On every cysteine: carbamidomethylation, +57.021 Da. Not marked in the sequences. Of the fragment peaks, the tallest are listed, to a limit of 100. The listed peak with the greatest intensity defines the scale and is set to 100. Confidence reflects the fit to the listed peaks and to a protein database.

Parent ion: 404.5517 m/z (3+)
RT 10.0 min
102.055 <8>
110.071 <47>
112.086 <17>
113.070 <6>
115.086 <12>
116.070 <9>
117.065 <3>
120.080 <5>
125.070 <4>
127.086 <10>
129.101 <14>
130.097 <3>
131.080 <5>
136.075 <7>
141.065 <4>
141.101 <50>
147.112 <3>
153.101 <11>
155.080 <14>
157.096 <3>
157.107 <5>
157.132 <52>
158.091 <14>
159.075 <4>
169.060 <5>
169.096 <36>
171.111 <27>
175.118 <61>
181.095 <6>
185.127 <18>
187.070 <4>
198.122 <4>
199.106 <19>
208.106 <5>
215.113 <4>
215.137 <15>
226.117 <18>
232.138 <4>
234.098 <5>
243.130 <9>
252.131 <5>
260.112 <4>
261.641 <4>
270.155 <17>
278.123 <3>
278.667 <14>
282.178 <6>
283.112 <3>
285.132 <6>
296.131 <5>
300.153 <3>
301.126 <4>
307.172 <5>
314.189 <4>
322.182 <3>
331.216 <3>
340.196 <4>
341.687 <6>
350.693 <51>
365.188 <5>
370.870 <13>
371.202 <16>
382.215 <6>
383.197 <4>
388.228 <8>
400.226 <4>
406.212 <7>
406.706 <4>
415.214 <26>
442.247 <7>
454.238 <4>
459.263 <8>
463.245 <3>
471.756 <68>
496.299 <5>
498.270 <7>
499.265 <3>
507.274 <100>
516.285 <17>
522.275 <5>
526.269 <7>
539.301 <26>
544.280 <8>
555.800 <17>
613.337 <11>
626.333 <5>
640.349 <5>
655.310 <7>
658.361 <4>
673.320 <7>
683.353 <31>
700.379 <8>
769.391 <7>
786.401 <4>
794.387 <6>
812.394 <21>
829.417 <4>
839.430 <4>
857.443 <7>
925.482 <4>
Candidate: TPALEGSPQRR (prob. 99%)
Precursor error: -7.1 ppm
Matched intensity: 70%
Bond coverage: 9 of 10
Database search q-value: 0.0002
Source protein: Small ribosomal subunit protein uS12 (rpsL, P0A4A3)
Protein's organism: Streptomyces coelicolor
Matched peaks:
- y9++, 507.274
- y8++, 471.756
- y1, 175.118
- internal-AL-CO, 157.132
- y6++, 350.693
- internal-PA-CO, 141.101
- internal-PA, 169.096
- y6-NH3, 683.353
- a2, 171.111
- y7++, 415.214
- y4-NH3, 539.301
- y7-NH3, 812.394
- b2, 199.106
- internal-PQ, 226.117
- internal-AL, 185.127
- y4-NH3++, 270.155
- y10++, 555.800
- R-NH3 immonium, 112.086
- y10+++ iso1, 371.202
- internal-LE-CO, 215.137
- y1-NH3, 158.091
- y4++, 278.667
- y10+++, 370.870
- internal-LE, 243.130
- E immonium, 102.055
- y6, 700.379
- y7-H2O++, 406.212
- y9-H2O++, 498.270
- y3-NH3, 442.247
- y6-H2O++, 341.687
- internal-PAL, 282.178
- internal-PQR, 382.215
- b2-H2O, 181.095
- internal-EG-H2O, 169.060
- y5-NH3, 626.333
- b3-H2O, 252.131
- y1-H2O, 157.107
- y7, 829.417
- y2-NH3, 314.189
- internal-PQ-CO, 198.122
- y8-NH3, 925.482
- internal-EG-CO, 159.075
- internal-EG, 187.070
- y5++, 322.182
- internal-LEG, 300.153
- y2, 331.216
- y8-NH3++, 463.245

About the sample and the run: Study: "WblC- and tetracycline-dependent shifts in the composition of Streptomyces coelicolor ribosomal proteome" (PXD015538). The sample was taken from Streptomyces coelicolor A3(2). The peptides result from digestion with trypsin. Instrument: Q Exactive; fragmentation: HCD.